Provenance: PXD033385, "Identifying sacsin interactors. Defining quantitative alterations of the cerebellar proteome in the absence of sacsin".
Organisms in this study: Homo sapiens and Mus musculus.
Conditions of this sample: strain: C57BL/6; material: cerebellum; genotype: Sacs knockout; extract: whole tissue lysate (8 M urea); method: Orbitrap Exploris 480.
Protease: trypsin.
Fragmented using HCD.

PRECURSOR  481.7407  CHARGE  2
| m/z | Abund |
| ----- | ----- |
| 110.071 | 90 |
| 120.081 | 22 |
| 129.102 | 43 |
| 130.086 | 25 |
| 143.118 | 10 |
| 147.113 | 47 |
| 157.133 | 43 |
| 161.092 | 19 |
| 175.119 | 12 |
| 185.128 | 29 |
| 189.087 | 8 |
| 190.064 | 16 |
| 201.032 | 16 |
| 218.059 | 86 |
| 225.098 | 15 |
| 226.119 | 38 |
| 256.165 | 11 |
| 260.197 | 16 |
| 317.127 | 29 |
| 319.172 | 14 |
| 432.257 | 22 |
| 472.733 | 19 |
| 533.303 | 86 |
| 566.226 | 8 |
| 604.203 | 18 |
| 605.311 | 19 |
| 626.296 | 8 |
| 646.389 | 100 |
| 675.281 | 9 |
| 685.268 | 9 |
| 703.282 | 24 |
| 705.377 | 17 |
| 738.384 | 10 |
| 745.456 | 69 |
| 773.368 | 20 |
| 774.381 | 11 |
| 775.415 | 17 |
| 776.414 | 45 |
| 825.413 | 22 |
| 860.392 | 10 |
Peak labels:
* 147.11 = y1 +K
* 260.20 = y2 +L
* 738.38 = y6
* 825.41 = y7 +S
* 225.10 = b2 +HS
* 703.28 = b6
* 129.10 = y1-H2O
* 130.09 = y1-NH3
* 472.73 = prec-H2O++
* 110.07 = immonium H
* 120.08 = immonium F
Possible peptides:
* HSFCEVLK - secure, 98%
PTMs: none; Elemental formula: C43H67N11O12S; Theoretical neutral mass: 961.4691 Da; Error: -2.4 ppm; Share of listed intensity explained: 29%; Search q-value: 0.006; Protein's organism: Mus musculus; Measured neutral mass: 961.467 Da